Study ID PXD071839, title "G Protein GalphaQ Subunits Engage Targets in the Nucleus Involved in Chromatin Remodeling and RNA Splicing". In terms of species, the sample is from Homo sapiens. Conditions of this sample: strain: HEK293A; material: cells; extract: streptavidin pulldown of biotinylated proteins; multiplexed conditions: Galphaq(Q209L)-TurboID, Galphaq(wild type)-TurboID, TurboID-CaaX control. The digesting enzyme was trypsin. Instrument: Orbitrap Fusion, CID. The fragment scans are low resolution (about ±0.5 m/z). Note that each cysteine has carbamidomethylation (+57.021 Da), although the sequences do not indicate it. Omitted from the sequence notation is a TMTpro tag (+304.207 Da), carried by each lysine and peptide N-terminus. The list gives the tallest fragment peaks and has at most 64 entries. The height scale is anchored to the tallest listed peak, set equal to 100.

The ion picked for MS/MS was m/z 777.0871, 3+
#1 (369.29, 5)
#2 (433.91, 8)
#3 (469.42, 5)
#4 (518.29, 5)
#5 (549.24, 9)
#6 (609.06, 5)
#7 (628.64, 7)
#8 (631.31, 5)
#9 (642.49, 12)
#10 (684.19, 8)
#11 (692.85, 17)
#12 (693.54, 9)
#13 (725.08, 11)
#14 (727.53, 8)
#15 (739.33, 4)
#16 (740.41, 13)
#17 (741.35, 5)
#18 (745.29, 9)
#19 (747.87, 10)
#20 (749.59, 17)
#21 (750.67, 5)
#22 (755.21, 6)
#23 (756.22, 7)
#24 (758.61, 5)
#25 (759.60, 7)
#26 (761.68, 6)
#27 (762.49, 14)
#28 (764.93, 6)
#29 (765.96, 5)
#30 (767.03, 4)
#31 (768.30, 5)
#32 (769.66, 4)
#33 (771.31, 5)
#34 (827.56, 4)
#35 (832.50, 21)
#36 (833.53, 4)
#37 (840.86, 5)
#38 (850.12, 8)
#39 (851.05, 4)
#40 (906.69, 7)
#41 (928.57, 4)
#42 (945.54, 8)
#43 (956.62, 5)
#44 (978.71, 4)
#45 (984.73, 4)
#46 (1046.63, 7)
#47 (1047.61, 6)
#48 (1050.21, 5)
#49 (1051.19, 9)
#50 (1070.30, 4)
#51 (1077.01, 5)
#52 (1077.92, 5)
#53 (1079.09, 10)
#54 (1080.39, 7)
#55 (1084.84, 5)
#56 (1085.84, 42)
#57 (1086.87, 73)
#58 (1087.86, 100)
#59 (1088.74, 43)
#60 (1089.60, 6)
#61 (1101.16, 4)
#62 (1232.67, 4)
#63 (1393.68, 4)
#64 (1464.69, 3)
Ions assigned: b1++ (369.29), b2++ (433.91), b3++ (469.42), y5+ (518.29), b4++ (549.24), y6+ (631.31), b5++ (642.49), b6++ (692.85), b7-H2O++ (740.41), y7+ (745.29), b7++ (749.59), p-H2O+++ (771.31), y8+ (832.50), y8+ isotope (833.53), b9++ (850.12), b10++ (906.69), y9+ (945.54), y10+ (1046.63), y11+ (1232.67)
Interpretation: KEACWTISNITAGNR
Conf.: 99%
PTMs: only the fixed ones | Elemental formula: C88[13C]14H167N25[15N]4O30S | Precursor error: -4.8 ppm | Matched intensity: 25% | Backbone bonds with an ion: 10 of 14 | Observed mass: 2328.239 Da | Order taken from the database: T11-R15